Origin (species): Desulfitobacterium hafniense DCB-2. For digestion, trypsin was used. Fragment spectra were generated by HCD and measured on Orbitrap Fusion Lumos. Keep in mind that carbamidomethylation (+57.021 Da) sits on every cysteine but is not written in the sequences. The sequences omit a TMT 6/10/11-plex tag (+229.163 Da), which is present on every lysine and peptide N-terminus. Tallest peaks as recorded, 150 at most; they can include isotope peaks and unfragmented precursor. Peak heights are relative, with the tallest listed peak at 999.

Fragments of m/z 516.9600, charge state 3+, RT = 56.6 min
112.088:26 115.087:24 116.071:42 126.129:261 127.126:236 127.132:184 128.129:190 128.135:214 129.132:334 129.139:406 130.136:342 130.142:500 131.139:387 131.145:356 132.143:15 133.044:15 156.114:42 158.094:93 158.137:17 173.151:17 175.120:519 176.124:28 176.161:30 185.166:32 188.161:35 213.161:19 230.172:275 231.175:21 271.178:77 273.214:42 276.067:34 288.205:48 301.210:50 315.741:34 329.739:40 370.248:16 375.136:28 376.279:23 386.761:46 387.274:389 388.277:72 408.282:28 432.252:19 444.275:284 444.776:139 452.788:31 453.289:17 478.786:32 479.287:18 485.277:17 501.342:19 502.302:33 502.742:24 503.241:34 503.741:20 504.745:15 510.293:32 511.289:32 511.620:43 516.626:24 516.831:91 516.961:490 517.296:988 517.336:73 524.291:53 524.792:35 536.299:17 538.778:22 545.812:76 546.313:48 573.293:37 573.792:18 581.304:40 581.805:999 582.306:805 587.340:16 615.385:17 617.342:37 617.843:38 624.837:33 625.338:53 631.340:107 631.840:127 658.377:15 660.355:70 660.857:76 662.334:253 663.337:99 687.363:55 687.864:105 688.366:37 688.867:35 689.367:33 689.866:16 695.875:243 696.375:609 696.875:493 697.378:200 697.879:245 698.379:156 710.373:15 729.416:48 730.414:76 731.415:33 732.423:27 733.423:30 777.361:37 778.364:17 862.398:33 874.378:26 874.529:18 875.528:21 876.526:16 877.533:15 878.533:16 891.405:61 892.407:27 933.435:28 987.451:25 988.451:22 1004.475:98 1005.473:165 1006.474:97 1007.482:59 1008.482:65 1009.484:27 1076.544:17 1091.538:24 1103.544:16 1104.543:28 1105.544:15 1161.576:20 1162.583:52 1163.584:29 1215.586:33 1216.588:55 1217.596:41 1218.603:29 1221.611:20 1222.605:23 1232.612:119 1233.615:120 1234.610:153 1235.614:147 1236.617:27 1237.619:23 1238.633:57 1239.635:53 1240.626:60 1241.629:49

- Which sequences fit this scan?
  AKNDCDVLR
Conf.: 0.99

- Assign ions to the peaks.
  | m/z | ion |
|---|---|
| 175.120 | y1 |
| 288.205 | y2 |
| 387.274 | y3 |
| 502.302 | y4 |
| 662.334 | y5 |
| 777.361 | y6 |
| 891.405 | y7 |
| 624.837 | y8++ |
| 301.210 | b1 |
| 329.739 | b2++ |
| 386.761 | b3++ |
| 444.275 | b4++ |
| 524.291 | b5++ |
| 581.805 | b6++ |
| 631.340 | b7++ |
| 158.094 | y1-NH3 |
| 271.178 | y2-NH3 |
| 370.248 | y3-NH3 |
| 485.277 | y4-NH3 |
| 874.378 | y7-NH3 |
| 573.293 | b6-NH3++ |
| 273.214 | a1 |
| 511.289 | prec-NH3+++ |
| 516.961 | prec+++ |
| 185.166 | internal VL-CO |
| 213.161 | internal VL |
| 276.067 | internal DC |
| 375.136 | internal CDV |
| 587.340 | internal KND |
| 112.088 | imm. R-NH3 |
| 133.044 | imm. C(cam) |
| 230.172 | intact tag |
| 126.129 | reporter ion |
| 127.126 | reporter ion |
| 127.132 | reporter ion |
| 128.129 | reporter ion |
| 128.135 | reporter ion |
| 129.132 | reporter ion |
| 129.139 | reporter ion |
| 130.136 | reporter ion |
| 130.142 | reporter ion |
| 131.139 | reporter ion |
| 131.145 | reporter ion |
| 132.143 | reporter ion iso1 |
| 176.124 | y1 iso1 |
| 231.175 | intact tag iso1 |
| 388.277 | y3 iso1 |
| 444.776 | b4++ iso1 |
| 511.620 | prec-NH3+++ iso1 |
| 524.792 | b5++ iso1 |
| 573.792 | b6-NH3++ iso1 |
| 582.306 | b6++ iso1 |
| 631.840 | b7++ iso1 |
| 663.337 | y5 iso1 |
| 778.364 | y6 iso1 |
| 892.407 | y7 iso1 |

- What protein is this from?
  Methyltransferase type 12 (Dhaf_4464, B8FVR5), residues 490 to 498.

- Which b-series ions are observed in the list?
  b1, b2, b3, b4, b5, b6 and b7.

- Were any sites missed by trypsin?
  1 found, after K2.